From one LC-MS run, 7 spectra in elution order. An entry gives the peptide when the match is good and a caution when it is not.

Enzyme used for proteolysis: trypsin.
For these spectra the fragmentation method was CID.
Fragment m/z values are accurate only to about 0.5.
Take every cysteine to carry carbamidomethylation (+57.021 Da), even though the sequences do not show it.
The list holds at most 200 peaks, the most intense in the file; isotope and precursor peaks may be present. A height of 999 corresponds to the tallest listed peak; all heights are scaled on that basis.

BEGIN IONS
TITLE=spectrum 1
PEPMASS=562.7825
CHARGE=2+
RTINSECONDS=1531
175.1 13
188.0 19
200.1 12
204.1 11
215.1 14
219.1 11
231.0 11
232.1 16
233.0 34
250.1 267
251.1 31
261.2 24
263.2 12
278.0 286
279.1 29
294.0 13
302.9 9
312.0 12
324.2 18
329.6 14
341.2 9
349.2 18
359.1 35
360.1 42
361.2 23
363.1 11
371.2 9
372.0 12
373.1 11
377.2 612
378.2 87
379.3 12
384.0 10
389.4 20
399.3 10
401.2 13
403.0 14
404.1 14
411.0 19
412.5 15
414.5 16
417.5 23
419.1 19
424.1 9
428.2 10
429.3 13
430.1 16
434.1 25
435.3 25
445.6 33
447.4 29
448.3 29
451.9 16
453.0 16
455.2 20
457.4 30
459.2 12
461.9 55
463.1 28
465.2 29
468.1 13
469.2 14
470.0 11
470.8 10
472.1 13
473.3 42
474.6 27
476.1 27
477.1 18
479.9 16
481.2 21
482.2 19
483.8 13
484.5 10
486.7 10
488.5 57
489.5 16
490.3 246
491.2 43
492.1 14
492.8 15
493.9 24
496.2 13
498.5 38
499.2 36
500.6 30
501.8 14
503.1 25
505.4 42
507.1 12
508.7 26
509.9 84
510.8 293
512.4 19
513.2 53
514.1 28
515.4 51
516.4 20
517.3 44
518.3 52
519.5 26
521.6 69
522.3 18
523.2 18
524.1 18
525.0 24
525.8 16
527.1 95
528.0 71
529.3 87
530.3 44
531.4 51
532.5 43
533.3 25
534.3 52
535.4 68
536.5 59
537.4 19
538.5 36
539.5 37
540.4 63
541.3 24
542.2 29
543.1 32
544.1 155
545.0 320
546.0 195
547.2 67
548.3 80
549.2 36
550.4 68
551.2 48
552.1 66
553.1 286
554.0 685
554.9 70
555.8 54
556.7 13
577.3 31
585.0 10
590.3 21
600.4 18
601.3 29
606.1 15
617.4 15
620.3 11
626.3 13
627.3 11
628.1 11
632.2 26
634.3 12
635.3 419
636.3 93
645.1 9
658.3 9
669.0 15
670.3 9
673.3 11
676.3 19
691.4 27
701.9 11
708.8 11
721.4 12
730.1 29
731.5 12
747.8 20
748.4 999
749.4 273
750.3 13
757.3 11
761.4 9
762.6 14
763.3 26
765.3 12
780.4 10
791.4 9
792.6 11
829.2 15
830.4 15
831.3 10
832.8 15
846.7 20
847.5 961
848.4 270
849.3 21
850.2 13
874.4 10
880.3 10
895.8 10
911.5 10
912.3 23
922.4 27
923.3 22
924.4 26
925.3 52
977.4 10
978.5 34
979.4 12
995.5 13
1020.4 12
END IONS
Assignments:
434.1  y4
548.3  y5 +N
635.3  y6 +S
748.4  y7 +I
847.5  y8 +V
278.0  b2 +NY
377.2  b3 +V
490.3  b4 +I
577.3  b5 +S
691.4  b6 +N
978.5  b9 +TGE
261.2  b2-NH3
359.1  b3-H2O
360.1  b3-NH3
473.3  b4-NH3
250.1  a2
554.0  parent-H2O^2
378.2  b3 13C
491.2  b4 13C
549.2  y5 13C
636.3  y6 13C
749.4  y7 13C
848.4  y8 13C
979.4  b9 13C
Peptide: NYVISNTGEK
Match probability: 0.98
Runners-up: n/a
Molecular formula: C48H77N13O18; Monoisotopic mass: 1123.5510 Da; Precursor neutral mass: 1123.550 Da

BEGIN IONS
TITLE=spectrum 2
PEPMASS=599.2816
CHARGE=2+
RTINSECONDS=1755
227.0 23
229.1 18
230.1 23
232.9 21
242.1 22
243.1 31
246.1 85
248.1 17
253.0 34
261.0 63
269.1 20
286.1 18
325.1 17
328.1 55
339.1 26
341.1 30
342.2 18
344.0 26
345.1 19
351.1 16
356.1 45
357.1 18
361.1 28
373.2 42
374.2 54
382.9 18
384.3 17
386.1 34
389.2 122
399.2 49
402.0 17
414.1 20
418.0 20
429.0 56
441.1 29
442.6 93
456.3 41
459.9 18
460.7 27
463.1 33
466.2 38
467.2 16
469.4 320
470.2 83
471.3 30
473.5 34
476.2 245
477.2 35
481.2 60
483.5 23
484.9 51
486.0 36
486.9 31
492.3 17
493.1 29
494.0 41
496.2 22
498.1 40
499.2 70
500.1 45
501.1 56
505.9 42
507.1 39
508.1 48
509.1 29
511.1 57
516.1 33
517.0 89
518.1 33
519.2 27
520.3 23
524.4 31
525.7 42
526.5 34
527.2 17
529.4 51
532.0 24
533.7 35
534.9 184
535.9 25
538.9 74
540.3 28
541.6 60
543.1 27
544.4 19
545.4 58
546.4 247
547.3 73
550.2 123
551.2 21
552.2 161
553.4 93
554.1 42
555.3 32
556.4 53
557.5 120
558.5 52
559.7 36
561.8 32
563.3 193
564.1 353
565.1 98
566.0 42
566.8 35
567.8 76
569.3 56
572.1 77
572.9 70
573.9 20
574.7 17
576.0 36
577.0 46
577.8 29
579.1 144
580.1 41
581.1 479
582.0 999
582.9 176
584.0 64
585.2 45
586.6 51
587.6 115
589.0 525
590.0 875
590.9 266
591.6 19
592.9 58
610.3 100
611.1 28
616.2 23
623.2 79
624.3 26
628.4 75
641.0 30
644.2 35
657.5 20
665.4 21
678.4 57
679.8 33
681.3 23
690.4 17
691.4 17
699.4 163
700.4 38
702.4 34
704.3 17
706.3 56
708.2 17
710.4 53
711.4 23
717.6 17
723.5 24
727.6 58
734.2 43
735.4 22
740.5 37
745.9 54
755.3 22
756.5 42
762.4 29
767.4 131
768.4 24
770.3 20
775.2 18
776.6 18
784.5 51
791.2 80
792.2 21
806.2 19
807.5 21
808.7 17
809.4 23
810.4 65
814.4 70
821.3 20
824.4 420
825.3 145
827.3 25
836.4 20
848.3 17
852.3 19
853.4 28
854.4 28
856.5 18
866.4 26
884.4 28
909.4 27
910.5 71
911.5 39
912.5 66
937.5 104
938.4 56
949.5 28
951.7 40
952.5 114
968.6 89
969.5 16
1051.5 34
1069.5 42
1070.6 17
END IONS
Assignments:
389.2  y4
552.2  y5 +Y
710.4  y7 +SA
767.4  y8 +G
824.4  y9 +G
937.5  y10 +I
469.4  y10^2
534.9  y11^2 +M
374.2  b3 +EMI
809.4  b8
866.4  b9 +G
243.1  b2-H2O
590.0  parent-H2O^2
711.4  y7 13C
768.4  y8 13C
825.3  y9 13C
938.4  y10 13C
Peptide: EMIGGSAYGGQK
Match probability: 0.95
Runners-up: n/a
Molecular formula: C50H80N14O18S; Monoisotopic mass: 1196.5496 Da; Precursor neutral mass: 1196.549 Da

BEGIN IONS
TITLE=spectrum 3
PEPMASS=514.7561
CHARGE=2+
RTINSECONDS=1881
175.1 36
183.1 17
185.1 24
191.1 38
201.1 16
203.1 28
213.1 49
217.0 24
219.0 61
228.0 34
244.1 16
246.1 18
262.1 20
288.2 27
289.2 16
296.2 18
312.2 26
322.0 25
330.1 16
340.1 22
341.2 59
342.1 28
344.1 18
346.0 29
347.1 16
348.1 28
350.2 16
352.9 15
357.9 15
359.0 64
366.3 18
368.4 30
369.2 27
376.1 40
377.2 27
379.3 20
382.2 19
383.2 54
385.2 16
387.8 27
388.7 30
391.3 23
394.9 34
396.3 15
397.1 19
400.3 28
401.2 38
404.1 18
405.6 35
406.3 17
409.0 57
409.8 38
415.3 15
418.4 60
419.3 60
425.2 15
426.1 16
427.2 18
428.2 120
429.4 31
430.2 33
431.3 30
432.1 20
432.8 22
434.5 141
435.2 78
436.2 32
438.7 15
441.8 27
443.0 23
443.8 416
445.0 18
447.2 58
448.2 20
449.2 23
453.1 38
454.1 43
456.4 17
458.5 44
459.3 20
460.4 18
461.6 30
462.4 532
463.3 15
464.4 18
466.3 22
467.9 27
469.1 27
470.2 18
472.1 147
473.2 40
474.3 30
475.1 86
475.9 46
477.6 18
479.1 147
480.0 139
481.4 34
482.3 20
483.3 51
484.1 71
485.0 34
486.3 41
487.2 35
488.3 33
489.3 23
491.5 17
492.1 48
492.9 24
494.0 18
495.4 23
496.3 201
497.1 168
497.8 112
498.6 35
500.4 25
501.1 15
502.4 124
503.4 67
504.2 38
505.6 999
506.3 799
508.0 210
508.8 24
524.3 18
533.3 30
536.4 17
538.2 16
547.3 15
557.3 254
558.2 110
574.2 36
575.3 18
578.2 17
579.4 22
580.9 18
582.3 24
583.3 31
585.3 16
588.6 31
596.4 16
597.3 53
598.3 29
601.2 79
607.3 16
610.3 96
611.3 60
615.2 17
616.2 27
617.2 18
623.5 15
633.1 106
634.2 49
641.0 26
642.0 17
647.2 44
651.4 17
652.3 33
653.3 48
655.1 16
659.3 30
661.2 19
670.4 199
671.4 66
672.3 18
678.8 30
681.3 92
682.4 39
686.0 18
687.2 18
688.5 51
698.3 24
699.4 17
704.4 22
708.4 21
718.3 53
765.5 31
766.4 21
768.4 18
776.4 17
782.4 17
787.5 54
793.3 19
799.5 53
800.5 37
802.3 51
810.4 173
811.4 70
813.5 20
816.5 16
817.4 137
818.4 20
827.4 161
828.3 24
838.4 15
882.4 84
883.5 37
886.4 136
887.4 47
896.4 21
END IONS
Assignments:
447.2  y5
610.3  y6 +Y
681.3  y7 +A
810.4  y8 +E
219.0  b2 +AF
348.1  b3 +E
582.3  b5 +AY
653.3  b6 +A
882.4  b9 +SAA
505.6  parent-H2O^2
448.2  y5 13C
682.4  y7 13C
883.5  b9 13C
Peptide: AFEAYASAAK
Match probability: 0.90
Runners-up: n/a
Molecular formula: C47H69N11O15; Monoisotopic mass: 1027.4975 Da; Precursor neutral mass: 1027.498 Da

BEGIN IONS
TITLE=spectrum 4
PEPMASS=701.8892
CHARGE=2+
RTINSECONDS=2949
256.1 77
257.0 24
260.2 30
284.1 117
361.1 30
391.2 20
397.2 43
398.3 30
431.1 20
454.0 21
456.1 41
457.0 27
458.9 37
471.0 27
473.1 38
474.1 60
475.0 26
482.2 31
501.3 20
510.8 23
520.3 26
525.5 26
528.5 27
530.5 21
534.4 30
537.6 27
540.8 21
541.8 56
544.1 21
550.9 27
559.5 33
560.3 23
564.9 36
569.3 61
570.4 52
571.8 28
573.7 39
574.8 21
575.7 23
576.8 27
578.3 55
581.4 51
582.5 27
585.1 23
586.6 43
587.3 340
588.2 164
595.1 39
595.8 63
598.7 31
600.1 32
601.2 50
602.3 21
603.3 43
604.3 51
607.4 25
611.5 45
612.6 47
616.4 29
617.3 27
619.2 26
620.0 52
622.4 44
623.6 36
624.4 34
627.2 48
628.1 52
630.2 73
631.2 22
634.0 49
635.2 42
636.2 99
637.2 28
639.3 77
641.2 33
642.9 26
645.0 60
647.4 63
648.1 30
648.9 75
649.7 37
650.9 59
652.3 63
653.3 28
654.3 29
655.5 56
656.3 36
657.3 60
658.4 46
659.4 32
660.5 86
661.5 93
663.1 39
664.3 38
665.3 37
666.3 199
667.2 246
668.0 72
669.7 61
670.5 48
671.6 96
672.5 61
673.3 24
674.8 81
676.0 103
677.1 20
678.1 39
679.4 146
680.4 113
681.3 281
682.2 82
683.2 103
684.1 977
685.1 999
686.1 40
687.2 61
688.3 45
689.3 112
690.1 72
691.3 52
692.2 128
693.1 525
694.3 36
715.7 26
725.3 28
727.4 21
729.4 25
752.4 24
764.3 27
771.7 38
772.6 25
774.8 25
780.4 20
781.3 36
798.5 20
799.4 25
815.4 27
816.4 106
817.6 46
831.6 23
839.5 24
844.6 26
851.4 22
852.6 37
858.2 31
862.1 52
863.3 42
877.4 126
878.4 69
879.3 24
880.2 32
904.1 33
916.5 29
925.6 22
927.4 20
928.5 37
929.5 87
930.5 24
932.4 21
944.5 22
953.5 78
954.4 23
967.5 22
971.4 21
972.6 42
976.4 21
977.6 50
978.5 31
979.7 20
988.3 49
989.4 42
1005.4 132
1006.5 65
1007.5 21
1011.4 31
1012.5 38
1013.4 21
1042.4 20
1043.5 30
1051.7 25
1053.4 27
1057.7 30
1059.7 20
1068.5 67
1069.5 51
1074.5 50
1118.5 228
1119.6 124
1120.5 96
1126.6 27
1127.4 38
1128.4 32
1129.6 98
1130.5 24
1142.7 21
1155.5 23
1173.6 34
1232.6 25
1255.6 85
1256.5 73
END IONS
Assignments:
929.5  y8
1129.6  y10 +SL
361.1  b3 +CIS
944.5  b8
256.1  b2-H2O
927.4  b8-NH3
587.3  y5 or b5
816.4  y7 or b7
693.1  parent-H2O^2
930.5  y8 13C
1130.5  y10 13C
Peptide: CISLIQTQQLAK
Match probability: 0.40
Runners-up: n/a
Precursor neutral mass: 1401.764 Da

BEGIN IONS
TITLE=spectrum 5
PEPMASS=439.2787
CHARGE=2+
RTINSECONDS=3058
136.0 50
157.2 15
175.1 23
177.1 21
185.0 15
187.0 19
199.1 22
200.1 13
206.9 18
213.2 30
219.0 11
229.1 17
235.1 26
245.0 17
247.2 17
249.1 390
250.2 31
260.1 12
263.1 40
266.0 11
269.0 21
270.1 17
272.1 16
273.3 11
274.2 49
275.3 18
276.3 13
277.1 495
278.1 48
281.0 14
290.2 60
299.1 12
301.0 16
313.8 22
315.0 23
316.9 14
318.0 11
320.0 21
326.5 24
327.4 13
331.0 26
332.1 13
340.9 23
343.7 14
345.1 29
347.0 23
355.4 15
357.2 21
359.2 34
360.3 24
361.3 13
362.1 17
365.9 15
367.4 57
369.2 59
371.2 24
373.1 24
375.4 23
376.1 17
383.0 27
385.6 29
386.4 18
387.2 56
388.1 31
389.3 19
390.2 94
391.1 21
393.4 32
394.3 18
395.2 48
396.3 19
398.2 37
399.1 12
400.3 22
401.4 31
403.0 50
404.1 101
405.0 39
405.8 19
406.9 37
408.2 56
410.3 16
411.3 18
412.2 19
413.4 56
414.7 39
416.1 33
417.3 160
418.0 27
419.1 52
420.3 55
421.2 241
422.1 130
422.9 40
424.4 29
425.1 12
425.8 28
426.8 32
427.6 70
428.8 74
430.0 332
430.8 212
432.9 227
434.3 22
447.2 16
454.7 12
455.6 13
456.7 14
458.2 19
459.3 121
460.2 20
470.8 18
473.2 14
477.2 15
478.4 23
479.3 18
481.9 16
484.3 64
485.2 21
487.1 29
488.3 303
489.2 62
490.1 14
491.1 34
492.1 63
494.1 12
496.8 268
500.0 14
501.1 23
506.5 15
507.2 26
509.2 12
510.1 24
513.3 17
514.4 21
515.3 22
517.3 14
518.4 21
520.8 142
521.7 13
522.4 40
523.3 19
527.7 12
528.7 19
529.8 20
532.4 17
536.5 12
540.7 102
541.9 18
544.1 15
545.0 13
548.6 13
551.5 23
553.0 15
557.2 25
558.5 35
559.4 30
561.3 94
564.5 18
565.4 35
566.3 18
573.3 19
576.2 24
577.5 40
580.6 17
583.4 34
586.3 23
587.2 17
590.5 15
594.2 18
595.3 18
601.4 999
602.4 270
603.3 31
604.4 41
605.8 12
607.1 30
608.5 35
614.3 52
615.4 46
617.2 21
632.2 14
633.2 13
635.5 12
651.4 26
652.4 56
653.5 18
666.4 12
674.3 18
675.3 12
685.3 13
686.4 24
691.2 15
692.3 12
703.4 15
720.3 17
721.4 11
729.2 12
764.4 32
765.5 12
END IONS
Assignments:
175.1  y1 +R
274.2  y2 +V
387.2  y3 +L
488.3  y4 +T
601.4  y5 +I
764.4  y6 +Y
277.1  b2 +LY
390.2  b3 +I
604.4  b5 +TL
586.3  b5-H2O
249.1  a2
430.0  parent-H2O^2
136.0  immonium Y
391.1  b3 13C
489.2  y4 13C
602.4  y5 13C
765.5  y6 13C
Peptide: LYITLVR
Match probability: 0.85
Runners-up: n/a
Molecular formula: C42H72N10O10; Monoisotopic mass: 876.5433 Da; Precursor neutral mass: 876.543 Da

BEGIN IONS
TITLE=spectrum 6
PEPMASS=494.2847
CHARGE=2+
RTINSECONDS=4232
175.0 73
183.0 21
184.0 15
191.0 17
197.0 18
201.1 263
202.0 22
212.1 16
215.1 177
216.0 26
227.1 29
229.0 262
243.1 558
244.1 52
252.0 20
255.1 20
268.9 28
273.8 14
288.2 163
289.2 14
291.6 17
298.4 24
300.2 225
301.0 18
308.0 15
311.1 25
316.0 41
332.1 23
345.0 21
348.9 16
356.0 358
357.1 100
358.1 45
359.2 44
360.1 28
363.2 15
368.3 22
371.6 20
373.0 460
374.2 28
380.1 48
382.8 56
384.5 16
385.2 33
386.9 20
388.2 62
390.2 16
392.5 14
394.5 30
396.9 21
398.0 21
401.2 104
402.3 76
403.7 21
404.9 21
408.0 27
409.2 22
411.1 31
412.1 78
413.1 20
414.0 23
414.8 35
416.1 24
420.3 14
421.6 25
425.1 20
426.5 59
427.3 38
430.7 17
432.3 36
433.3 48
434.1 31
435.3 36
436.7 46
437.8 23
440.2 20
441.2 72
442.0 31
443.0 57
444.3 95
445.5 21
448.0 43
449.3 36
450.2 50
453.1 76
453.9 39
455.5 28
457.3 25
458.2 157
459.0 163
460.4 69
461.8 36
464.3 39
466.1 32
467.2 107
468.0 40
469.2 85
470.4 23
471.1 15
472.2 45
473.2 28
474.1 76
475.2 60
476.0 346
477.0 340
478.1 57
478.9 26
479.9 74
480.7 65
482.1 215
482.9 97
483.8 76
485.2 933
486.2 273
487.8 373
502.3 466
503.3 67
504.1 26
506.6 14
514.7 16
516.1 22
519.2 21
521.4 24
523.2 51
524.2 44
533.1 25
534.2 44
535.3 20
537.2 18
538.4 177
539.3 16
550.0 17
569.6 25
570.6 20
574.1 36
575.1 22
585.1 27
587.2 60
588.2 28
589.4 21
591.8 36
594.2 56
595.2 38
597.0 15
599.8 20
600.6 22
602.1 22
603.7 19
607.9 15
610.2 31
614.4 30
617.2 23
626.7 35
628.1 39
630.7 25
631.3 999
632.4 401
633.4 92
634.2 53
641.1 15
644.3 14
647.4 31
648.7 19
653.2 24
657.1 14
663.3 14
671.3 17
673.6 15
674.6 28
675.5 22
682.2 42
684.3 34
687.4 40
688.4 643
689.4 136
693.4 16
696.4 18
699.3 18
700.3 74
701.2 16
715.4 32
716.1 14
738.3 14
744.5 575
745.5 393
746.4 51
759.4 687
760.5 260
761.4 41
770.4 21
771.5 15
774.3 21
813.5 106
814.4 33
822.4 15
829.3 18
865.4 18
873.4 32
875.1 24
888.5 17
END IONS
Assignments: nothing assigned
Peptide: none found
Precursor neutral mass: 986.555 Da

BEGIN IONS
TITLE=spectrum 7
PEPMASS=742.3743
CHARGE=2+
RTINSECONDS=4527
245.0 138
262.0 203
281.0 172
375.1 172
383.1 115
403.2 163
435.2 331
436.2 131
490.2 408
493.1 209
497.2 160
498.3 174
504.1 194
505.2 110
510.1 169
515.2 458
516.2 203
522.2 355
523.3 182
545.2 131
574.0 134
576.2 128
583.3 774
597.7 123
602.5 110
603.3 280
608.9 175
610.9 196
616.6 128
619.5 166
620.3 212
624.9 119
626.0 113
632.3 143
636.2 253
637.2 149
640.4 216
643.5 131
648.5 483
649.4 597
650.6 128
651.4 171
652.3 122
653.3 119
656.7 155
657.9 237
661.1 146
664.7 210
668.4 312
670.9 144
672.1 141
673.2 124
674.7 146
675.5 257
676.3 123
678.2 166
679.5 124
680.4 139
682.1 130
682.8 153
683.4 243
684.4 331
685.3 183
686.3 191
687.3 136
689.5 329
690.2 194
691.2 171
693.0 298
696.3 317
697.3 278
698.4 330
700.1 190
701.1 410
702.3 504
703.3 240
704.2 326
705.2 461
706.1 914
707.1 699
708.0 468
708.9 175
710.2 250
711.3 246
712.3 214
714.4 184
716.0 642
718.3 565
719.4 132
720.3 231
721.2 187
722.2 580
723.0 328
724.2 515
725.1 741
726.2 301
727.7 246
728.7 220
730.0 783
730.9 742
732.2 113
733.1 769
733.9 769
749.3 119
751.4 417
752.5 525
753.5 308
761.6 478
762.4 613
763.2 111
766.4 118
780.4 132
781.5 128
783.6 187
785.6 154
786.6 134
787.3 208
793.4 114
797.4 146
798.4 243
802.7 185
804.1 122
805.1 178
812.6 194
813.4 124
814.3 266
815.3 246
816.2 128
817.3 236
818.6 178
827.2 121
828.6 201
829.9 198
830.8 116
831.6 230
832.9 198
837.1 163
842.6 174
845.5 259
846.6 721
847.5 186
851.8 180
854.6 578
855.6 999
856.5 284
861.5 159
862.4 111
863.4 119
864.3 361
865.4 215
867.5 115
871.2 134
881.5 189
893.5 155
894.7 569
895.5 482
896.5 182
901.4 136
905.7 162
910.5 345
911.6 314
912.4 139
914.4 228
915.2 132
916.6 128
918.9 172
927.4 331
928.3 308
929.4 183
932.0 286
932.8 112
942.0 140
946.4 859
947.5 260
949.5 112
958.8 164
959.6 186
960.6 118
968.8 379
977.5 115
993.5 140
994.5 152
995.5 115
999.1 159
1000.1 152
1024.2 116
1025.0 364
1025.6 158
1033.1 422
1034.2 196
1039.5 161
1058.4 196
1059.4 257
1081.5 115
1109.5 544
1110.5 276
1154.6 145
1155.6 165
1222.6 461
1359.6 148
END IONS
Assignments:
403.2  y3 +EVR
490.2  y4 +S
603.3  y5 +L
718.3  y6 +D
831.6  y7 +L
946.4  y8 +D
1109.5  y9 +Y
1222.6  y10 +L
262.0  b2 +FN
375.1  b3 +L
766.4  b6 +YDL
881.5  b7 +D
994.5  b8 +L
1081.5  b9 +S
245.0  b2-NH3
636.2  b5-NH3
863.4  b7-H2O
733.1  parent-H2O^2
719.4  y6 13C
947.5  y8 13C
995.5  b8 13C
1110.5  y9 13C
Peptide: FNLYDLDLSEVR
Match probability: 0.90
Runners-up: n/a
Molecular formula: C67H102N16O22; Monoisotopic mass: 1482.7355 Da; Precursor neutral mass: 1482.734 Da